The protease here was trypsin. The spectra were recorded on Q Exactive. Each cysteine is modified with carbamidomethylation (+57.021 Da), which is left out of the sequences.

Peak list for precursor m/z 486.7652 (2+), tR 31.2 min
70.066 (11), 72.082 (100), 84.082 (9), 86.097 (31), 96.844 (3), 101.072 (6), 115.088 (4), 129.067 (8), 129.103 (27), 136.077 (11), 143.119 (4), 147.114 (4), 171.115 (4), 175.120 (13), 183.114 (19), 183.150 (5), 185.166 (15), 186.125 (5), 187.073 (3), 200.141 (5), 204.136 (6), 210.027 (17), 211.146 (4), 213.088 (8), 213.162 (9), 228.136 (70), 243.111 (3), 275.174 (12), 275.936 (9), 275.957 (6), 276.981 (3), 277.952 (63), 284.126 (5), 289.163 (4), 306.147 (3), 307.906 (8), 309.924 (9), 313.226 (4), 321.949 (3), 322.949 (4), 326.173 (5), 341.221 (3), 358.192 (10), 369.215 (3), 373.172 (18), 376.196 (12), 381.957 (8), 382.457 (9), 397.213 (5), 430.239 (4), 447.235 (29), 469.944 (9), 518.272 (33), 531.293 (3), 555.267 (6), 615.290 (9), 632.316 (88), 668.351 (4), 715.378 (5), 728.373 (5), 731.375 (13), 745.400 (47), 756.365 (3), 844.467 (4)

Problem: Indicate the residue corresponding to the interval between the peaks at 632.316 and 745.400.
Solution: It works out to 113.084, which fits leucine or isoleucine (L/I) (residue mass 113.084).

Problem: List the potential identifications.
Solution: GAVLNAASNR
Match confidence: 99%

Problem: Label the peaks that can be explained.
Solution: immonium V (72.082); immonium L/I (86.097); a2 (101.072); b2 (129.067); int. AV-CO (143.119); int. AV (171.115); y1 (175.120); int. VL-CO (185.166); a3 (200.141); int. VL (213.162); b3 (228.136); y2 (289.163); a4 (313.226); b4 (341.221); y3 (376.196); y4 (447.235); y5 (518.272); y6-NH3 (615.290); y6 (632.316); y7-NH3 (728.373); y7 (745.400); y8 (844.467)

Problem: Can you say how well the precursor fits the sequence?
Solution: By calculation the m/z is 486.7647, which means an error of +1.0 ppm.

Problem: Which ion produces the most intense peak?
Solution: m/z: 72.082 | Ion: immonium V | Description: the immonium ion of valine

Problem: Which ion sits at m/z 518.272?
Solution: The annotation at m/z 518.272 is y5, which stands for the last 5 residues (AASNR), charge 1+.

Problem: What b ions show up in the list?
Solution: b2, b3 and b4.